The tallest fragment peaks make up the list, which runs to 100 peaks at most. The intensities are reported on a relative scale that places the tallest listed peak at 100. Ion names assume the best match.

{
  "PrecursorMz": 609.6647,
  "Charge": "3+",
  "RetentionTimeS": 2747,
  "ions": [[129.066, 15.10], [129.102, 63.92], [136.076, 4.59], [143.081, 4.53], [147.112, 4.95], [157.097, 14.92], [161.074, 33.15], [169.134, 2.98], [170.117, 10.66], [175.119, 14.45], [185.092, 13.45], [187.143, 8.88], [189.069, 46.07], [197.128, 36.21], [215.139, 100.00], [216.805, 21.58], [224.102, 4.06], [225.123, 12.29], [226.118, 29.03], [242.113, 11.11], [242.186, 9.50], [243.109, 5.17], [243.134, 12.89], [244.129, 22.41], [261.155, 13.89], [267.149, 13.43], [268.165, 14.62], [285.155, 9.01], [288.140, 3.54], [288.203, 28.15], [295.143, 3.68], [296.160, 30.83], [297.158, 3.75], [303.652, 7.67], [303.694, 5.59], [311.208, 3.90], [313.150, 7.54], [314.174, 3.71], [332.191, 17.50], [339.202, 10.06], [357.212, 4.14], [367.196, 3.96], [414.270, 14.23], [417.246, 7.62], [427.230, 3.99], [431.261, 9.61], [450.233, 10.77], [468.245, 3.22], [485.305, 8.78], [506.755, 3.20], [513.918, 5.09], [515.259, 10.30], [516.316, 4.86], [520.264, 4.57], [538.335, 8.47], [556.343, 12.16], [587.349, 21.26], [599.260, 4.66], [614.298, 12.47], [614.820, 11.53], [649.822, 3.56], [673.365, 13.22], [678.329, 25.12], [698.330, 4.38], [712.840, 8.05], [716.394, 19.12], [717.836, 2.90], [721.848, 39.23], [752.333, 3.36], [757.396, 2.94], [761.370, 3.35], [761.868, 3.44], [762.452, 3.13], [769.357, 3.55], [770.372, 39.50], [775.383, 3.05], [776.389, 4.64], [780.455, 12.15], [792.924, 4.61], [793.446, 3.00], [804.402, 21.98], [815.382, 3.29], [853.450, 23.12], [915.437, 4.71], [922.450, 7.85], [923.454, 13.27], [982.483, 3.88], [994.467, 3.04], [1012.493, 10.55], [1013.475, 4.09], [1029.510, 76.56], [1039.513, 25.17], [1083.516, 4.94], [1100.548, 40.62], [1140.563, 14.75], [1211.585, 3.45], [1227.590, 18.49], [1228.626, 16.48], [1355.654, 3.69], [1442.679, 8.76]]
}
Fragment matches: a2 at 215.14, y9 at 1029.51, y1-H2O at 129.10, y10 at 1100.55, b3-H2O at 296.16, y2-NH3 at 244.13, y7 at 804.40, y3 at 332.19, y11 at 1228.63, ATLK internal at 414.27, y2 at 261.16, y6 at 673.37, b2 at 243.13, b2-H2O at 225.12, b8-H2O at 780.46, y11^2+ at 614.82, y9-NH3 at 1012.49, y9^2+ at 515.26, y4 at 431.26, VAN internal at 285.16, y1 at 147.11, y10-NH3 at 1083.52, y8-NH3 at 915.44, PQMNQ internal at 599.26, y15^2+ at 792.92, PQMNQV internal at 698.33, IAAT internal at 357.21, b4-H2O at 367.20, b3 at 314.17, b5-H2O at 468.25, y9-NH3^2+ at 506.76
Leading candidate: EIAATLKAPQMNQVANK, probability 0.99
Modified residues: none | Formula: C78H135N23O25S | Matched intensity: 42% | From protein: Alanine--tRNA ligase (alaS, A0AAX1K557) | Protein's organism: Streptococcus mutans | Residues the ladder does not order: E1-I2, A4-L6, P9-Q10, N12-Q13
Probable second peptide in the scan: GMVPSGASTGEHEAVELR, 3+, precursor 609.63. Ions: y1 at 175.12, b2 at 189.07, y2 at 288.20, y3 at 417.25, y4 at 516.32, y5 at 587.35, y6 at 716.39, y7 at 853.45, y9 at 1039.51, y10 at 1140.56, y11 at 1227.59, y13 at 1355.65, y14 at 1442.68

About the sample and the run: Derived from Streptococcus mutans serotype C. Sample details: material: cytoplasmic membrane; medium: Terleckyj defined medium; genotype: wild type. Peptides were generated by digestion with trypsin. The mass spectrometer was Q Exactive HF.